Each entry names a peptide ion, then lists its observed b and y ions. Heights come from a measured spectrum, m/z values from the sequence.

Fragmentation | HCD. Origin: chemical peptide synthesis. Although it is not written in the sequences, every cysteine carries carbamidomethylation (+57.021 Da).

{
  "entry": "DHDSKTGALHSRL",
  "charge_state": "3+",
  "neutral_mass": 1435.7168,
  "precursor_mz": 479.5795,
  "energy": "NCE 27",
  "peak_mz": [132.1019, 253.0931, 256.6506, 313.1927, 368.1201, 371.1617, 375.2350, 377.2219, 406.6803, 427.7458, 455.1521, 463.2223, 491.7932, 512.2939, 531.7518, 535.3093, 592.8228, 625.3780, 753.4366, 812.3533, 854.4843],
  "i": [6, 54, 16, 9, 13, 4, 20, 5, 6, 10, 4, 15, 6, 41, 5, 29, 100, 9, 9, 4, 8],
  "label": ["y1", "b2", "y4^2", "y5^2", "b3", "b7^2", "y3", "y7^2", "b8^2", "y8^2", "b4", "b9^2", "y9^2", "y4", "b10^2", "y10^2", "y11^2", "y5", "y7", "b8", "y8"]
}

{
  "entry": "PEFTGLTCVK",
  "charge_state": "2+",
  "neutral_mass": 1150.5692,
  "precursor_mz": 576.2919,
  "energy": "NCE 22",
  "peak_mz": [147.1128, 227.1026, 246.1812, 374.1711, 406.2119, 463.2442, 475.2187, 507.2596, 532.2402, 620.3436, 645.3243, 677.3651, 778.4128, 925.4811, 1005.4710, 1054.5238],
  "i": [7, 78, 2, 27, 5, 2, 15, 15, 4, 7, 8, 33, 36, 100, 5, 21],
  "label": ["y1", "b2", "y2", "b3", "y3", "y8^2", "b4", "y4", "b5", "y5", "b6", "y6", "y7", "y8", "b9", "y9"]
}

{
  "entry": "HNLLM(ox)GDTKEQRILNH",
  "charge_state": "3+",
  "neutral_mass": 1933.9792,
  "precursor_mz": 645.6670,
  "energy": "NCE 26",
  "peak_mz": [156.0768, 252.1091, 270.1197, 365.1932, 390.7274, 478.2773, 519.2961, 569.8200, 578.2768, 652.3889, 655.8442, 720.3566, 729.3619, 776.8987, 780.4475, 785.9039, 797.3610, 833.4407, 842.4460, 890.4622, 899.4674, 909.4901],
  "i": [100, 49, 23, 16, 5, 11, 5, 70, 9, 5, 9, 5, 12, 7, 9, 32, 30, 19, 44, 65, 86, 14],
  "label": ["y1", "b2", "y2", "b3", "y6^2", "b4", "y8^2", "y9^2", "b10^2", "y5", "y11^2", "b12^2", "y12^2", "b13^2", "y6", "y13^2", "b7", "b14^2", "y14^2", "b15^2", "y15^2", "y7"]
}

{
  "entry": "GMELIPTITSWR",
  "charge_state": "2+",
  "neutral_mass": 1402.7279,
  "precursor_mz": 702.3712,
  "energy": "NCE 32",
  "peak_mz": [175.1190, 189.0692, 318.1118, 430.7349, 431.1959, 544.2800, 549.2780, 662.3621, 763.4097, 860.4625, 973.5466, 1086.6306, 1215.6732],
  "i": [3, 13, 31, 4, 19, 3, 3, 1, 2, 100, 9, 4, 1],
  "label": ["y1", "b2", "b3", "y7^2", "b4", "b5", "y4", "y5", "y6", "y7", "y8", "y9", "y10"]
}

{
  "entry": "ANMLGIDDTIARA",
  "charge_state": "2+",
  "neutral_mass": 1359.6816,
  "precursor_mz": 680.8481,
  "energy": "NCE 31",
  "peak_mz": [186.0873, 246.1561, 317.1278, 317.1932, 430.2119, 430.2773, 487.2333, 522.7878, 531.3250, 588.3081, 646.3519, 761.3788, 874.4629, 931.4843, 1044.5684, 1175.6089],
  "i": [68, 4, 52, 6, 4, 2, 4, 2, 12, 1, 14, 39, 14, 100, 31, 7],
  "label": ["b2", "y2", "b3", "y3", "b4", "y4", "b5", "y10^2", "y5", "y11^2", "y6", "y7", "y8", "y9", "y10", "y11"]
}

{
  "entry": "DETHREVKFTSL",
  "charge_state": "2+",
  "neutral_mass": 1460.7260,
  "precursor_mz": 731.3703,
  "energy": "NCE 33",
  "peak_mz": [110.0706, 132.1019, 219.1339, 245.0768, 320.1816, 346.1245, 384.6672, 434.2014, 467.2500, 483.1834, 498.2489, 558.8116, 571.7831, 595.3450, 609.3355, 622.3069, 639.2845, 665.8229, 673.8568, 694.4134, 768.3271, 867.3955, 979.5571, 995.4905, 1116.6160, 1142.5588, 1217.6637],
  "i": [13, 10, 46, 28, 17, 3, 11, 16, 8, 7, 63, 6, 100, 21, 19, 82, 16, 48, 14, 4, 28, 62, 9, 64, 4, 16, 3],
  "label": ["imm. H", "y1", "y2", "b2", "y3", "b3", "b6^2", "b7^2", "y4", "b4", "b8^2", "y9^2", "b9^2", "y5", "y10^2", "b10^2", "b5", "b11^2", "y11^2", "y6", "b6", "b7", "y8", "b8", "y9", "b9", "y10"]
}

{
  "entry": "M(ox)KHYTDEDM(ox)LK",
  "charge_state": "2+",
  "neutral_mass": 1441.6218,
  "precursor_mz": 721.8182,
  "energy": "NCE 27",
  "peak_mz": [147.1128, 260.1969, 276.1376, 407.2323, 413.1966, 522.2592, 576.2599, 584.2530, 592.2233, 648.3005, 648.7654, 651.3018, 766.3287, 792.3345, 867.3764, 921.3771, 1030.4397, 1036.4041, 1167.4987, 1183.4395, 1296.5236],
  "i": [16, 7, 82, 21, 21, 11, 18, 75, 15, 8, 17, 28, 10, 19, 36, 13, 65, 15, 100, 9, 11],
  "label": ["y1", "y2", "b2", "y3", "b3", "y4", "b4", "y9^2", "b9^2", "y10^2", "b10^2", "y5", "y6", "b6", "y7", "b7", "y8", "b8", "y9", "b9", "b10"]
}

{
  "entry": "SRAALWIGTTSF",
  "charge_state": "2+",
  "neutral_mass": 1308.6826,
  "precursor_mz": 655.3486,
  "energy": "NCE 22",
  "peak_mz": [166.0863, 253.1183, 354.1660, 478.7693, 499.2987, 512.2351, 572.8091, 625.3192, 685.3780, 798.4621, 811.3985, 855.4835, 956.5312, 1057.5789],
  "i": [29, 71, 29, 14, 43, 43, 14, 29, 57, 100, 29, 29, 57, 57],
  "label": ["y1", "y2", "y3", "b9^2", "b5", "y5", "b11^2", "y6", "b6", "b7", "y7", "b8", "b9", "b10"]
}

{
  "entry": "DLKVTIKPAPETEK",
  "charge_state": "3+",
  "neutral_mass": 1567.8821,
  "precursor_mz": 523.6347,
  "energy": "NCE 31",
  "peak_mz": [147.1128, 229.1183, 276.1554, 302.1529, 357.2133, 377.2031, 386.1978, 450.2453, 456.2816, 483.8028, 557.3293, 603.2985, 606.8453, 670.4134, 670.8928, 674.3356, 711.8956, 771.3883, 798.5084, 899.4833, 1113.6150],
  "i": [19, 6, 2, 9, 8, 9, 60, 16, 17, 5, 28, 63, 40, 23, 36, 15, 2, 100, 5, 7, 2],
  "label": ["y1", "b2", "y2", "y5^2", "b3", "y3", "y7^2", "y8^2", "b4", "b9^2", "b5", "y5", "y11^2", "b6", "y12^2", "y6", "b13^2", "y7", "b7", "y8", "y10"]
}

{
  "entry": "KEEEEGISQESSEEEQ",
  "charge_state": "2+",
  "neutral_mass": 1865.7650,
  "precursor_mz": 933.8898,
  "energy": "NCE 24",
  "peak_mz": [147.0764, 258.1448, 276.1190, 387.1874, 405.1616, 516.2300, 534.2042, 580.2593, 621.2362, 623.7753, 645.2726, 702.2941, 708.2682, 731.8126, 796.3339, 815.3781, 837.3109, 860.8552, 902.4102, 965.3694, 1030.4688, 1052.4015, 1159.5114, 1222.5070, 1246.5433, 1333.5754, 1351.5496, 1462.6180, 1480.5922, 1591.6605, 1720.7031],
  "i": [16, 3, 15, 4, 9, 10, 4, 2, 5, 2, 19, 6, 10, 7, 20, 100, 9, 32, 19, 6, 22, 22, 31, 4, 17, 12, 2, 22, 1, 18, 10],
  "label": ["y1", "b2", "y2", "b3", "y3", "b4", "y4", "b10^2", "y5", "b11^2", "b5", "b6", "y6", "b13^2", "b14^2", "b7", "y7", "b15^2", "b8", "y8", "b9", "y9", "b10", "y11", "b11", "b12", "y12", "b13", "y13", "b14", "b15"]
}

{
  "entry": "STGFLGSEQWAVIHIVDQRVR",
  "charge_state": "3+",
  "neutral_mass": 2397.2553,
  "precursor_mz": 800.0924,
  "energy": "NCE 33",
  "peak_mz": [175.1190, 189.0870, 246.1084, 274.1874, 279.6772, 393.1768, 506.2609, 511.7963, 558.3470, 568.3384, 617.8726, 653.3911, 673.3740, 746.4308, 772.4424, 810.4601, 874.9814, 885.5265, 918.4974, 947.0081, 1003.5502, 1022.5854, 1077.0844, 1105.5951, 1135.6694],
  "i": [11, 12, 11, 2, 3, 10, 2, 5, 34, 5, 5, 12, 3, 14, 3, 14, 12, 3, 20, 100, 41, 4, 3, 15, 3],
  "label": ["y1", "b2", "b3", "y2", "y4^2", "b4", "b5", "y8^2", "y4", "y9^2", "y10^2", "y11^2", "y5", "y12^2", "y6", "y13^2", "y14^2", "y7", "y15^2", "y16^2", "y17^2", "y8", "y18^2", "y19^2", "y9"]
}